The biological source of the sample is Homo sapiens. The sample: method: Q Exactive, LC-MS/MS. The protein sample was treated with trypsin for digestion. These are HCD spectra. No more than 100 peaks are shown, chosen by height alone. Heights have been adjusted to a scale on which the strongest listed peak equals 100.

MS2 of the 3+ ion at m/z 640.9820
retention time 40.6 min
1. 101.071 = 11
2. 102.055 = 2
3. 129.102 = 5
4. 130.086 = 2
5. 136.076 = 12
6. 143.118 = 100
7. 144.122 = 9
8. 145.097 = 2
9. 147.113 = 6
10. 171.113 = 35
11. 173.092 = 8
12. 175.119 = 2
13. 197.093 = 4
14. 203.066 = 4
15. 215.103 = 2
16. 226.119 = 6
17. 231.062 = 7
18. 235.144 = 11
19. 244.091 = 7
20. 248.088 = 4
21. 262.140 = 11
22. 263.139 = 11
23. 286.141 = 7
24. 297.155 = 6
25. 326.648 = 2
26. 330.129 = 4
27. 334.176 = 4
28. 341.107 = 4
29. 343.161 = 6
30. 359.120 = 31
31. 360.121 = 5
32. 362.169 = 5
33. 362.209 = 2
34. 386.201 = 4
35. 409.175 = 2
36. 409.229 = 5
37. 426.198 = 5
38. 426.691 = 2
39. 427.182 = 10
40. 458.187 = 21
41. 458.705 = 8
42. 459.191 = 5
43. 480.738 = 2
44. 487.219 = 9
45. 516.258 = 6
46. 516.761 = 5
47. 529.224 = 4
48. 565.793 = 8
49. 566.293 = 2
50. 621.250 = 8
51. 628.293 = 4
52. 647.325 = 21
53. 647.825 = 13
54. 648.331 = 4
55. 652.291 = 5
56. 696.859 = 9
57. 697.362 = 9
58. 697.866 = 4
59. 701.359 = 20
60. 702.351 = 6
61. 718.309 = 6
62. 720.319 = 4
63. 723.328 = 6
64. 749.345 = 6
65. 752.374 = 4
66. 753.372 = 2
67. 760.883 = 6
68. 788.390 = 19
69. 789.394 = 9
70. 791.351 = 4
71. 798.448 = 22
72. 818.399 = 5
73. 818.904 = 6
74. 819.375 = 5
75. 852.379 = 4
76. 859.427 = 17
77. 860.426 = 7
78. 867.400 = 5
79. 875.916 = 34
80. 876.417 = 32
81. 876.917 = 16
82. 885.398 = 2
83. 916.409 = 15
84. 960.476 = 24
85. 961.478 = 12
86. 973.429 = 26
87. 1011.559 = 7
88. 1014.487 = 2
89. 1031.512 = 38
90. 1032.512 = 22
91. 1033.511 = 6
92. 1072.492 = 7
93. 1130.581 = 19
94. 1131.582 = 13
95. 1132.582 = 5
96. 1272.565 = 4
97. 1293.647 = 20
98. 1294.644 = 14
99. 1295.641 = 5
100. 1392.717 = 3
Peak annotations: 147.11 y1, 262.14 y2, 701.36 y6, 788.39 y7, 859.43 y8, 960.48 y9, 480.74 y9^2, 1031.51 y10, 516.26 y10^2, 1130.58 y11, 565.79 y11^2, 1293.65 y12, 647.33 y12^2, 1392.72 y13, 696.86 y13^2, 760.88 y14^2, 818.40 y15^2, 875.92 y16^2, 171.11 b2, 286.14 b3, 529.22 b5, 628.29 b6, 791.35 b7, 129.10 y1-18, 130.09 y1-17, 1014.49 y10-17, 752.37 y14-17^2, 867.40 y16-17^2, 143.12 a2, 145.10 int(AT-28), 173.09 int(AT), 203.07 int(DN(+0.98)-28), 215.10 int(VD), 231.06 int(DN(+0.98)), 235.14 int(VY-28), 244.09 int(N(+0.98)Q), 263.14 int(VY), 330.13 int(VDN(+0.98)), 334.18 int(YVA), 343.16 int(N(+0.98)QV), 359.12 int(DN(+0.98)Q), 362.21 int(VYV), 458.19 int(VDN(+0.98)Q), 101.07 imm(Q), 136.08 imm(Y), 144.12 a2 iso1, 360.12 int(DN(+0.98)Q) iso1, 459.19 int(VDN(+0.98)Q) iso1, 516.76 y10^2 iso1, 566.29 y11^2 iso1, 647.83 y12^2 iso1, 648.33 y12^2 iso2, 697.36 y13^2 iso1, 697.87 y13^2 iso2, 789.39 y7 iso1, 818.90 y15^2 iso1, 860.43 y8 iso1, 876.42 y16^2 iso1, 876.92 y16^2 iso2, 961.48 y9 iso1, 1032.51 y10 iso1, 1033.51 y10 iso2, 1131.58 y11 iso1, 1132.58 y11 iso2, 1294.64 y12 iso1, 1295.64 y12 iso2
What it could be: {"AVDN(+0.98)QVYVATASPARDDK": 0.98}
Calculated monoisotopic mass: 1919.9225 Da
Share of listed intensity explained: 78%
Bonds covered: 13 of 17